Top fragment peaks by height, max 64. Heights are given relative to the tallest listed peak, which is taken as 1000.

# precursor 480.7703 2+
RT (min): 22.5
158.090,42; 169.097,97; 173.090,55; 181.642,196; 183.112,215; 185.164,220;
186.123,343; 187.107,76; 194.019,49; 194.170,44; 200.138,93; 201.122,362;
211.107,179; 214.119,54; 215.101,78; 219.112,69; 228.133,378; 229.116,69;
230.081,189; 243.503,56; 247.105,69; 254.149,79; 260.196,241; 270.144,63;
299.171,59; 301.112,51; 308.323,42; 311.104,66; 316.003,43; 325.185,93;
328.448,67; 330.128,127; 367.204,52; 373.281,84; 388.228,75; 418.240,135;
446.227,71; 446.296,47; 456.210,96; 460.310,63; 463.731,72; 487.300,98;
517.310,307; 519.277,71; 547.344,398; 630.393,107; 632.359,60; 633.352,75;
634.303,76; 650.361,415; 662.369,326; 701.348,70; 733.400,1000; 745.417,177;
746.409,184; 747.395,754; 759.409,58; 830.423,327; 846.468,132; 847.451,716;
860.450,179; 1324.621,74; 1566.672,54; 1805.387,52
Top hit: LNADSSLIK
ID confidence: near certain
Molecular formula: C41H73N11O15 | Calculated mass: 959.5288 Da | Precursor error: -2.8 ppm | Bond coverage: 7 of 8 | Source protein: Uncharacterized protein YEL043W (YEL043W, P32618) | Location: 425-433 | Species: Saccharomyces cerevisiae
Ion assignments:
* 260.196 = y2
* 373.281 = y3
* 460.310 = y4
* 547.344 = y5
* 662.369 = y6
* 733.400 = y7
* 367.204 = y7^2
* 847.451 = y8
* 228.133 = b2
* 299.171 = b3
* 701.348 = b7
* 830.423 = y8-NH3
* 211.107 = b2-NH3
* 200.138 = a2
* 301.112 = int NAD

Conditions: The sample derives from Saccharomyces cerevisiae. Sample conditions: strain: BY4741; material: isolated vacuoles; genotype: vps35 deletion; time: stationary phase. Proteins were digested with trypsin. Spectra were acquired by HCD fragmentation; the instrument was Orbitrap Eclipse.